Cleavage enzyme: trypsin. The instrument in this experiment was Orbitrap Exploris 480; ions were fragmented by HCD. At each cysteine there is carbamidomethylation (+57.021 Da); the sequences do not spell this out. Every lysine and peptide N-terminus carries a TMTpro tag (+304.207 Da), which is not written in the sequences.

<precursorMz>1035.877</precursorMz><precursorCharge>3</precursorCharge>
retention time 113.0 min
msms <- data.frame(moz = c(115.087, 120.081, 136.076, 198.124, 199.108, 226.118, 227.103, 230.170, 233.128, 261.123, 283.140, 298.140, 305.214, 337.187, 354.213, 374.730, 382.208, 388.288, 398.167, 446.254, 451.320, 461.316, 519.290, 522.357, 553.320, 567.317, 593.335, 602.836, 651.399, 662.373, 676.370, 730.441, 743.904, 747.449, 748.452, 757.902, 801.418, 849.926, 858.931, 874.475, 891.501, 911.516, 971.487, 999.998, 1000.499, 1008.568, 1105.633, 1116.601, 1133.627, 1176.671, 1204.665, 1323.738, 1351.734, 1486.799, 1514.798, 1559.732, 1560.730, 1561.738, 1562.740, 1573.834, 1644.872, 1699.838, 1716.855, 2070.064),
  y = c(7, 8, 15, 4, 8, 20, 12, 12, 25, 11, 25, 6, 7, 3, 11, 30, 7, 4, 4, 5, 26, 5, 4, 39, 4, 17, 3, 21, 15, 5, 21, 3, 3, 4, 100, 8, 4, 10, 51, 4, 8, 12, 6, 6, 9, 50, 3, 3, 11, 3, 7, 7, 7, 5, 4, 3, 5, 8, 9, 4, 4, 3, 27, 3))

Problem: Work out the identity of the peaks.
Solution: y1 at 451.320 | y2 at 522.357 | y3 at 651.399 | y4 at 748.452 | y4^2 at 374.730 | y5 at 911.516 | y6 at 1008.568 | b1 at 461.316 | b5 at 891.501 | b5^2 at 446.254 | b7 at 1133.627 | b7^2 at 567.317 | b8 at 1204.665 | b8^2 at 602.836 | b9 at 1351.734 | b9^2 at 676.370 | b10 at 1514.798 | b10^2 at 757.902 | b11^2 at 801.418 | b12 at 1716.855 | b12^2 at 858.931 | b14^2 at 971.487 | b15^2 at 999.998 | y4-18 at 730.441 | b5-17 at 874.475 | b7-17 at 1116.601 | b12-17 at 1699.838 | b12-18^2 at 849.926 | a7 at 1105.633 | a8 at 1176.671 | a9 at 1323.738 | a10 at 1486.799 | int(PQ-28) at 198.124 | int(PE-28) at 199.108 | int(PQ) at 226.118 | int(PE) at 227.103 | int(PY-28) at 233.128 | int(PY) at 261.123 | int(PQG) at 283.140 | int(PEA) at 298.140 | int(PQGV) at 382.208 | int(DPQG) at 398.167 | imm(F) at 120.081 | imm(Y) at 136.076 | whole tag at 305.214 | b15^2 isotope at 1000.499

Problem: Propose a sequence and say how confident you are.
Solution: RGPFELEAFYSDPQGVPYPEAK [secure, 99%]

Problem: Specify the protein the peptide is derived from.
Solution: Heat shock protein 105 kDa (HSPH1, Q92598), residues 437 to 458.

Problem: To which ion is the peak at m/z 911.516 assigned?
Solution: The annotation at m/z 911.516 is y5, which stands for the last 5 residues (YPEAK), charge 1+.